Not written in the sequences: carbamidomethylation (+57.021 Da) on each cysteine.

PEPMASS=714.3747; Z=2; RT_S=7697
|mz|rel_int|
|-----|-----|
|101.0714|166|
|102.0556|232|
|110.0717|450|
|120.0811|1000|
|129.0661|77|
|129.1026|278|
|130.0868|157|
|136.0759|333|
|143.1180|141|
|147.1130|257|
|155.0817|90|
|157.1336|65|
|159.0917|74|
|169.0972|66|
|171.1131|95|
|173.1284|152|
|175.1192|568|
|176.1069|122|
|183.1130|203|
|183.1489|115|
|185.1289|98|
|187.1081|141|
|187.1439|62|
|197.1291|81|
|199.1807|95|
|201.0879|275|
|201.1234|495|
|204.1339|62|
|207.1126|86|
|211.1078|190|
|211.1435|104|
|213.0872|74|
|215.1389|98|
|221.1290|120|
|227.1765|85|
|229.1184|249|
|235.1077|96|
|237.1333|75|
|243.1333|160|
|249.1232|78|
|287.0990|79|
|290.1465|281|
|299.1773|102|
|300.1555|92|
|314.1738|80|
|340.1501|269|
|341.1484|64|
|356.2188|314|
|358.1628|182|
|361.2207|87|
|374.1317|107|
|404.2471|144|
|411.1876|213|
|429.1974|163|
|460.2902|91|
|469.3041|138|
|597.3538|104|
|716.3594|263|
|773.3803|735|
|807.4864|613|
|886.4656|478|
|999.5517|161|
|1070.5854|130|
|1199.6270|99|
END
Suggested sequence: EVEALLGPLTDDR, confident
Elemental formula: C61H102N16O23
Precursor mass error: +3.1 ppm
Cleavages seen: 8 of 12
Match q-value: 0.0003
Protein's organism: Caenorhabditis elegans
Measured neutral mass: 1426.735 Da
Residues the ladder does not order: E1-V2, P8-D11
Assigned peaks: a1 (102.0556); y1 (175.1192); a2 (201.1234); b2-H2O (211.1078); b2 (229.1184); y2 (290.1465); internal VEA (300.1555); internal EAL (314.1738); b3-H2O (340.1501); b3 (358.1628); b4-H2O (411.1876); b4 (429.1974); y6 (716.3594); y7 (773.3803); y8 (886.4656); y9 (999.5517); y10 (1070.5854); y11 (1199.6270)

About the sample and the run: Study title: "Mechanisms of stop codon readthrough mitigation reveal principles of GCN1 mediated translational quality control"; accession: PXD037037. Organisms in this study: Caenorhabditis elegans and Homo sapiens. Proteolysis was carried out with trypsin. MS instrument: Q Exactive HF | fragmentation: HCD.